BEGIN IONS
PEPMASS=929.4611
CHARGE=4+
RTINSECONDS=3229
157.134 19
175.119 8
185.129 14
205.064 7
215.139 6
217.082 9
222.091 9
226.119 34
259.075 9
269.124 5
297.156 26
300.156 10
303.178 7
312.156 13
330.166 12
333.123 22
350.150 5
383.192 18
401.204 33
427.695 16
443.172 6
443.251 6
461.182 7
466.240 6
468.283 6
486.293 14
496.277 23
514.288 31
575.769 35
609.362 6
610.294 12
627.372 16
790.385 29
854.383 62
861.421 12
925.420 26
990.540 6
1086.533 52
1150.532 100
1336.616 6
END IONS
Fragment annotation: 175.12 y1 +R; 303.18 y2 +Q; 466.24 y3 +Y; 610.29 y5 +GS; 854.38 y7 +PM[Oxidation]; 427.70 y7++; 925.42 y8 +A; 1150.53 y10 +PQ; 575.77 y10++; 185.13 b2 +AL; 300.16 b3 +D; 401.20 b4 +T; 514.29 b5 +L; 627.37 b6 +I; 790.39 y7-CH4SO; 861.42 y8-CH4SO; 1086.53 y10-CH4SO; 383.19 b4-H2O; 496.28 b5-H2O; 609.36 b6-H2O; 157.13 a2; 486.29 a5; 205.06 int. M[Oxidation]G; 215.14 int. TL; 217.08 int. DT; 226.12 int. QP; 297.16 int. PQA; 312.16 int. LDT-H2O; 330.17 int. LDT; 333.12 int. QM[Oxidation]G; 443.25 int. LDTL; 461.18 int. QM[Oxidation]GQ
Rank 1: ALDTLIQSGPALSHLVSQTTAQM[Oxidation]GQPQAPM[Oxidation]GSYQR
Certainty: 90%
Calculated monoisotopic mass: 3713.8141 Da | Precursor error: +0.3 ppm | Explained intensity: 93% | Cleavages seen: 12 of 34 | Protein: Nuclear receptor coactivator 5 (NCOA5, Q9HCD5) | Residues: 543-577 | Precursor neutral mass: 3713.815 Da | Order not shown by the fragments: A1-L2, Q7-Q25, P26-Q27, P29-M30, G31-S32

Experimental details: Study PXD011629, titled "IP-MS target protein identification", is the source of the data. Experimental condition: material: SDS-PAGE gel band of immunoprecipitate; treatment: immunoprecipitation with monoclonal antibody; extract: antibody pull-down, in-gel digest. The protease used was trypsin. The experiment used HCD for fragmentation.